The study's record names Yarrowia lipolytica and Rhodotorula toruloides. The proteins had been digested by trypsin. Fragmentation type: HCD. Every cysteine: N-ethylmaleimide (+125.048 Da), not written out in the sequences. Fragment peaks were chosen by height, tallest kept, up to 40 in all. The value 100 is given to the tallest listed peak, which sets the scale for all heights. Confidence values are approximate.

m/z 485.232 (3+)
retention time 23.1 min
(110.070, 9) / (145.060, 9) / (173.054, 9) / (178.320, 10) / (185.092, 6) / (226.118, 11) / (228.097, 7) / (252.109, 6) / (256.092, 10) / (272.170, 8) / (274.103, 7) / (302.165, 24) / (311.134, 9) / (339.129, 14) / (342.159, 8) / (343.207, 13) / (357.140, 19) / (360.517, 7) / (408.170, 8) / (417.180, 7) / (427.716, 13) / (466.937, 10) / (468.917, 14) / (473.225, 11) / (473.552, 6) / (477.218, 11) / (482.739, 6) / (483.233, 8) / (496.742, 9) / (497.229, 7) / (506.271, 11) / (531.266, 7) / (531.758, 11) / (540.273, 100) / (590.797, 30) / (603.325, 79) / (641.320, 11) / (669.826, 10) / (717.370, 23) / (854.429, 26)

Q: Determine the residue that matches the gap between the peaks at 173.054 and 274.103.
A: The gap equals 101.049 and corresponds to threonine (T), which has a residue mass of 101.048.

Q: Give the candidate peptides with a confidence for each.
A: N(deam)GTTPQHNPYAPR - high

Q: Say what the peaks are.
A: y9^2 (540.273), y5 (603.325), y10^2 (590.797), y7 (854.429), y5^2 (302.165), y6 (717.370), b4-H2O (357.140), y7^2 (427.716), y3 (343.207), y11^2 (641.320), int PQHN (477.218), y4 (506.271), int PQ (226.118), y9-NH3^2 (531.758), b3-H2O (256.092), y12^2 (669.826), immonium H (110.070), a2 (145.060), b2 (173.054), y2 (272.170), y8-NH3^2 (483.233), b8-H2O^2 (417.180), b3 (274.103), int HN (252.109)

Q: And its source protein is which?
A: homocitrate synthase (AAT19DRAFT_14856, A0A2T0A909, Rhodotorula toruloides), residues 44 to 56 (other genes whose proteins hold it: 3).

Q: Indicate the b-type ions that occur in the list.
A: b2 and b3.

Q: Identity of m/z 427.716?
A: At m/z 427.716: y7^2, corresponding to the last 7 residues (HNPYAPR), charge 2+.